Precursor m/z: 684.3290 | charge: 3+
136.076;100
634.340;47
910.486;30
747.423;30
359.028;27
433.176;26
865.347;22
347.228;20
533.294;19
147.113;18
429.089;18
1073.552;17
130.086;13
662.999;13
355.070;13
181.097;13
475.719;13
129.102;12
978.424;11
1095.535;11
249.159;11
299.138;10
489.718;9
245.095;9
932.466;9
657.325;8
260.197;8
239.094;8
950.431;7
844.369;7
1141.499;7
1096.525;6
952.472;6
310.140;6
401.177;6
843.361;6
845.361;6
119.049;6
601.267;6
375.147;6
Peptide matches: no peptide assigned

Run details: The proteins had been digested by trypsin. Acquisition details: instrument Q Exactive, fragmentation HCD.